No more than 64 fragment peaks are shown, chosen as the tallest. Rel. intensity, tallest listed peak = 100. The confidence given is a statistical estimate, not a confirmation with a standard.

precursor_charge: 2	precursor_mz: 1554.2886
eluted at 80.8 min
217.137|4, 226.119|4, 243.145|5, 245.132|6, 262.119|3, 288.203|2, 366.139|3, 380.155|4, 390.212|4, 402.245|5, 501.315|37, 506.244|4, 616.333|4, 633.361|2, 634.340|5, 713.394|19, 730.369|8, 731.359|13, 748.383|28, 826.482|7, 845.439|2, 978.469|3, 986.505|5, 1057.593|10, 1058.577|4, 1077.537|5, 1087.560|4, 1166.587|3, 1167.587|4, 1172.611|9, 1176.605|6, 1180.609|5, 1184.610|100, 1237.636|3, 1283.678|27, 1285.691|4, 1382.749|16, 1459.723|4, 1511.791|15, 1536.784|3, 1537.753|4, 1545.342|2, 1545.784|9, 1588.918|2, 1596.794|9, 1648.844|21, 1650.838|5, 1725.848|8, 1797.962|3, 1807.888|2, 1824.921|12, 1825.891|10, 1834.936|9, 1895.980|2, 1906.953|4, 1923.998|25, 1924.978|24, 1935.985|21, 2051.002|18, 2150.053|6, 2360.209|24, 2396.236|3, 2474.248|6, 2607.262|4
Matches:
1. LMFNKNPLVDTWHEVVPTC(+57.02)LPDVNLR (almost certain, 99%)
PTMs: carbamidomethylation on C19 | Elemental formula: C140H219N37O39S2 | Matched intensity: 86% | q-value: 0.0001 | Neutral mass: 3106.563 Da
Marked peaks: 288.203 (y2) | 402.245 (y3) | 501.315 (y4) | 616.333 (y5) | 713.394 (y6) | 826.482 (y7) | 986.505 (y8) | 1087.560 (y9) | 1184.610 (y10) | 1283.678 (y11) | 1382.749 (y12) | 1511.791 (y13) | 1648.844 (y14) | 1834.936 (y15) | 1935.985 (y16) | 2051.002 (y17) | 2150.053 (y18) | 2360.209 (y20) | 1180.609 (y20++) | 2474.248 (y21) | 1237.636 (y21++) | 245.132 (b2) | 506.244 (b4) | 634.340 (b5) | 748.383 (b6) | 845.439 (b7) | 1057.593 (b9) | 1172.611 (b10) | 1459.723 (b12) | 1596.794 (b13) | 1725.848 (b14) | 1824.921 (b15) | 1923.998 (b16) | 2607.262 (b22) | 1166.587 (y10-H2O) | 1167.587 (y10-NH3) | 730.369 (b6-H2O) | 731.359 (b6-NH3) | 1807.888 (b15-NH3) | 1906.953 (b16-NH3) | 217.137 (a2) | 1895.980 (a16) | 1545.784 (prec-NH3++) | 243.145 (internal-NK) | 262.119 (internal-FN) | 390.212 (internal-FNK)

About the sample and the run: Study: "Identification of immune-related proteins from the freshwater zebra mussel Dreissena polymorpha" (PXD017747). Material from Dreissena polymorpha was analysed. Enzymatic digestion was performed using trypsin. MS used: Q Exactive HF.